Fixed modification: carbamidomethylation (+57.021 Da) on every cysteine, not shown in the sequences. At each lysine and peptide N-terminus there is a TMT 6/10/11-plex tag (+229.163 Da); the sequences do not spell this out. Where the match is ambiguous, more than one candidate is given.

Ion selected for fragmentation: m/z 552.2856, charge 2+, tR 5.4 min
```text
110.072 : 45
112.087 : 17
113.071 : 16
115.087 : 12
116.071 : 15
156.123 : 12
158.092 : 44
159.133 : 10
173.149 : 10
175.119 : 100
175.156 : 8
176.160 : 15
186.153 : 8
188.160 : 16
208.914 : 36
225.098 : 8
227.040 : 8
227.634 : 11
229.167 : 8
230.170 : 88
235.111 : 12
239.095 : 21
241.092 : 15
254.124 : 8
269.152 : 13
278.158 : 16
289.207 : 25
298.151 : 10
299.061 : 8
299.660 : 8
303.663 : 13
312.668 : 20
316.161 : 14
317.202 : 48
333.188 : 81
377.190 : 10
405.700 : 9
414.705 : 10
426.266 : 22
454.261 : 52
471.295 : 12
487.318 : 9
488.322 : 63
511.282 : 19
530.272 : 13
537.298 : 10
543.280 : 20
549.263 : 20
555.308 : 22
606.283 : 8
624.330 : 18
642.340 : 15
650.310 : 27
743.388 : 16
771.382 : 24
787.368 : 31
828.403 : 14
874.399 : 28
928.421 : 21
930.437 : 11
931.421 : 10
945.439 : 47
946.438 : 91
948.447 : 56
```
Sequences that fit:
  SHTSEGTR	99%
Precursor mass error: -0.3 ppm
Bonds covered: 7 of 7
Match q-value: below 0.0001
Taxon: Homo sapiens
Neutral mass: 1102.557 Da
Order taken from the database: none
Peaks accounted for:
m/z 175.119: y1
m/z 230.170: whole tag
m/z 333.188: y3
m/z 454.261: b2
m/z 317.202: b1
m/z 110.072: immonium H
m/z 158.092: y1-NH3
m/z 787.368: y7
m/z 650.310: y6
m/z 289.207: a1
m/z 771.382: b5
m/z 426.266: a2
m/z 555.308: b3
m/z 312.668: b4-H2O(2+)
m/z 549.263: y5
m/z 543.280: precursor-H2O(2+)
m/z 624.330: b4-H2O
m/z 112.087: immonium R-NH3
m/z 743.388: a5
m/z 642.340: b4
m/z 316.161: y3-NH3
m/z 828.403: b6
m/z 377.190: b5-H2O(2+)
m/z 414.705: b6(2+)
m/z 537.298: b3-H2O
m/z 405.700: b6-H2O(2+)

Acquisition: organism=Homo sapiens. The sample: run type: fraction series; material: cells; fraction: 2. Proteolysis was carried out with trypsin. Recorded with HCD fragmentation (instrument: Q Exactive HF).